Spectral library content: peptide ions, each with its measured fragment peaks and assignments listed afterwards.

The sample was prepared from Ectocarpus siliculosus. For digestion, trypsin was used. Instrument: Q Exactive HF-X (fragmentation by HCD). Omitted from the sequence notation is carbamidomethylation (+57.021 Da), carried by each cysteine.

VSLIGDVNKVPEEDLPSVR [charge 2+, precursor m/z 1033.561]
175.119 14 y1
187.108 4 b2
216.325 2
226.120 2
240.099 2
242.150 3
243.146 4 int(NK)
246.157 5
254.162 2
257.125 5
272.124 3 int(GDV)
276.100 3
282.181 20 b3-18
286.140 2 int(IGD)
300.192 10 b3
342.216 2 int(VNK)
368.158 3
375.199 4
385.185 3
385.277 4
404.158 3
413.277 5 b4
441.243 2 y4-17
446.237 3
454.229 3
458.273 13 y4
468.249 3
486.257 2
497.240 2
514.268 3
517.271 4
532.211 3
553.304 2
567.314 5 b6-18
571.358 39 y5
585.326 9 b6
613.332 5
627.348 3
632.333 3
646.313 3
656.405 3
660.279 4
662.403 4
666.382 4 b7-18
684.397 4 b7
686.387 5 y6
714.818 3
726.424 2
733.348 8
741.403 2 y13^2
771.356 4
774.334 6
788.333 4
798.438 3 b8
799.430 2
804.385 8
815.427 4 y7
827.428 5 y15^2
862.402 3
870.904 6
875.415 12
883.966 6 y16^2
909.525 3
916.395 3
926.536 8 b9
933.447 2
940.515 4 y17^2
944.464 2 y8
946.458 9
984.019 4 y18^2
997.612 3 a10
1001.482 5
1007.599 6 b10-18
1008.587 7
1015.560 10
1017.538 2
1024.544 7
1025.062 12
1025.596 43 b10
1026.037 4
1027.642 3
1041.522 100 y9
1044.454 3
1075.503 9
1140.589 26 y10
1146.540 10
1172.513 3
1217.574 10
1268.683 9 y11
1288.613 7
1306.589 2
1359.651 5
1382.730 17 y12
1430.692 5
1481.802 6 y13
1482.787 4
1495.768 7 b14
1558.756 2
1596.825 4 y14
1653.847 15 y15
Confidence: high, 99%

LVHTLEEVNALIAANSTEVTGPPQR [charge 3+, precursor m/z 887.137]
187.145 6
199.181 7
203.121 51
215.140 5
221.128 7
226.155 6
227.176 4
228.134 6
231.116 47
244.166 32
249.124 8
318.147 7
331.198 20
378.185 15
445.238 5
479.231 11
483.201 5
487.187 6
497.285 11 y4
502.266 18
503.263 4
518.283 6 b9^2
548.253 8
553.795 10 b10^2
554.304 16 y5
593.243 5
599.271 7
609.247 5
616.304 27
635.286 5
655.355 16 y6
656.346 5
688.307 4
696.306 4
706.316 6
712.327 4
713.320 19
730.349 84
754.425 7 y7
761.391 5
792.316 5
822.422 4 b7
823.428 4 b7 iso1
825.430 7
826.410 19
839.348 9
843.432 100
854.397 4
869.415 4
883.470 6 y8
921.484 5
922.472 5
938.479 4
939.497 10
940.478 4
953.408 5
955.392 4
956.522 30
958.507 4
960.435 5
970.480 5
984.510 11 y9
1004.435 5
1022.423 15
1035.535 6 b9
1040.421 11
1041.475 6
1057.567 18
1071.547 8 y10
1072.529 5
1073.507 5
1096.599 5
1097.561 6
1106.589 16 b10
1114.587 15
1136.544 4
1167.493 6
1168.540 5 y11-17
1185.581 17 y11
1187.532 4
1192.519 5
1193.532 7
1197.594 4
1203.500 6
1215.636 7 y23-17^2
1219.676 10 b11
1239.596 5 y12-17
1256.616 9 y12
1266.647 5
1310.620 5 y13-17
1325.628 8
1326.626 10
1327.646 14 y13
1343.638 20
1397.720 5
1438.708 5
1439.691 6
1440.721 5 y14
1456.722 9
1685.677 4
Confidence: high, 99%

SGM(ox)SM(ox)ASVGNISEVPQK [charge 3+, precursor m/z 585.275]
123.117 5
127.051 5 b2-18
129.103 29 y1-18
130.087 10 y1-17
131.081 3
136.076 18
141.102 4
143.118 7
147.113 20 y1
157.097 4
157.134 4
159.076 6
159.113 4
166.159 3
169.097 4
169.134 5
171.113 4
172.072 10
173.129 7
175.119 17
183.114 6
184.170 57
185.129 4
185.164 6
187.108 7
197.128 3
198.124 4
200.140 9
201.087 3
201.123 7
202.107 17
215.100 3
215.140 6
215.985 3
217.082 8
226.119 28 int(SVG-18)
228.137 5
229.093 3
240.134 9
244.130 4 int(SVG)
244.166 7
257.161 5 y2-18
258.144 8 y2-17
260.198 5
275.172 6 y2
276.166 3
284.186 74
292.096 5 b3
297.156 3
302.197 9
303.659 3
312.154 3
333.615 8
334.112 4
337.188 6
342.621 4
354.214 4 y3-18
372.225 100 y3
374.222 4
385.270 28
402.213 7
445.256 6
467.349 6
471.294 18 y4
483.269 6
485.283 15
485.359 7
492.298 7
508.154 4 b5-18
515.291 5
516.288 3
521.243 4
526.164 7 b5
533.205 4 b6-64
575.775 7
579.189 4 b6-18
583.264 5
597.203 9 b6
600.337 12 y5
602.225 4
644.341 7
645.336 3
653.815 3
654.311 4
666.220 11 b7-18
684.230 6 b7
687.368 61 y6
724.404 4
725.363 3
743.408 6
765.287 7 b8-18
777.377 7
783.314 6
800.461 8 y7
830.442 9
909.485 6
954.354 6
971.525 7 y9
972.508 4
973.500 5
Confidence: high, 99%

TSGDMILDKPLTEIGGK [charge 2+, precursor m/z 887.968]
127.098 8
129.103 40 y1-18
130.087 14 y1-17
136.076 21
147.113 26 y1
157.098 27
175.120 15
185.092 40
189.087 10 b2
199.109 8
199.181 10
202.109 8
204.135 19 y2
227.103 29
227.176 9
228.136 8 int(IGG)
244.131 10 y3-17
253.177 13
254.161 30
260.089 8 int(SGD)
261.156 54 y3
262.137 19
277.120 11
296.125 17
314.135 77
343.127 9 b4-18
361.136 34 b4
369.188 36
372.188 20
373.172 21
374.173 22
374.242 25 y4
390.200 28
416.178 30
433.208 30
441.234 7 int(PLTE)
461.203 43
474.160 21 b5-18
487.260 8
488.267 13
492.176 37 b5
503.285 15 y5
516.262 14
529.268 10
533.284 45
546.292 17
556.278 10
560.309 33
574.289 27
577.266 17 a6
587.244 18 b6-18
604.334 13 y6
605.256 32 b6
642.391 11 y12^2
647.337 56
688.336 10
700.344 10 b7-18
707.906 16 y13^2
718.345 11 b7
734.318 11
742.302 8
750.813 7
751.304 25
760.432 23
776.812 7
785.816 15
793.935 9 y15^2
794.439 13 y15^2 iso1
797.437 8 y8-17
814.470 69 y8
815.489 22
827.418 10
833.367 17 b8
837.442 8 y16^2
845.433 14
851.881 10
857.818 11
860.896 100
865.827 15
866.837 24
870.442 7
871.453 15
878.979 18
880.430 10
932.438 7
942.568 36 y9
1002.524 20
1057.592 47 y10
1089.555 45
1110.682 9
1111.690 13
1128.552 9
1170.677 66 y11
1186.569 15
1192.535 12
1203.598 85
1283.771 16 y12
1316.684 42
1463.762 22
1592.778 9
Confidence: high, 99%

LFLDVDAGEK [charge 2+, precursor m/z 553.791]
81.071 12
84.045 4 imm(E-18)
84.081 23 imm(K-17)
86.097 96 imm(L/I)
87.056 3
95.086 2
101.071 3
102.056 6 imm(E)
102.092 5
104.053 4
110.072 6
114.566 2
120.081 100 imm(F)
123.117 51
129.103 21 y1-18
130.087 10 y1-17
136.076 10
140.144 2
143.094 19
143.118 5
145.050 7
147.113 23 y1
152.057 3
157.134 5
162.076 4
166.159 8
169.097 2
171.113 5
175.119 9
177.102 2
183.114 2
184.134 13
185.130 2
187.144 7
193.139 2
201.123 4 int(LD-28)
202.108 71
215.138 6
216.123 8
227.139 6
228.121 5
229.118 5 int(LD)
233.165 91 a2
235.108 2
244.093 2 int(DAG)
245.150 11
246.129 2
258.143 2 y2-18
260.197 5
261.160 36 b2
262.119 2
263.102 3
264.667 2
284.186 20
284.519 4
284.684 28
297.692 3
311.198 4
318.183 3
324.218 5
325.722 10
327.229 6
331.234 3
333.177 10 y3
341.243 2
346.150 4
367.260 5
376.187 3 int(FLD)
377.145 3
378.910 3
379.248 2
384.737 10
385.232 3
404.214 18 y4
406.254 3
425.774 3
426.273 7
454.304 5
473.303 2
485.286 18
496.300 4
496.794 2
519.242 9 y5
526.328 5
528.332 3
532.568 5
532.901 3
567.370 6
567.862 2
616.409 3
618.310 13 y6
650.355 2
678.312 3
685.396 4
729.475 2
733.336 25 y7
768.462 4
844.515 5
846.421 45 y8
993.487 9 y9
Confidence: high, 99%

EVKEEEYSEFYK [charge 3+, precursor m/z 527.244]
110.072 7
119.049 4
120.081 17 imm(F)
123.117 10
129.103 73 y1-18
130.050 5
130.087 13 y1-17
136.076 100 imm(Y)
143.118 4
147.113 25 y1
158.093 3
162.076 3
166.086 4
169.134 3
171.113 4
171.150 3
173.128 4
175.119 38
181.061 3
183.113 18
189.087 5
195.113 4
197.128 4
198.088 4
199.072 3
201.124 12 a2
202.108 28
215.139 10
215.355 5
216.137 4
217.083 11
218.150 8
227.140 8
243.135 3
243.180 4
244.167 3
245.059 4
245.150 23
247.108 4
249.123 5
260.198 4
262.086 5
277.119 3
283.145 4
284.187 7
284.684 6
285.180 31
286.187 15
310.176 19 y2
324.217 7
325.721 5
326.223 7
327.229 22
339.203 4 b3-18
351.168 3
364.150 9 int(SEF)
367.261 7
369.179 3
385.238 5
399.274 4
406.258 5
419.596 4
425.216 3
426.276 13
426.775 15
442.240 5
450.234 11
457.244 19 y3
462.294 4
464.249 11
467.300 7
468.245 11 b4-18
485.297 5
486.285 4
493.276 4
498.218 4
499.333 4
510.307 34
511.294 6
516.227 6 int(KEEE)
525.284 3
568.275 5 y4-18
579.278 7
586.287 11 y4
591.335 5
597.288 13 b5-18
667.382 3
668.395 7
673.320 34 y5
686.394 3
708.322 6
721.418 5
722.411 8
726.333 13 b6-18
739.431 3
769.477 5
810.463 4
836.384 11 y6
852.457 3
939.497 5
Confidence: high, 99%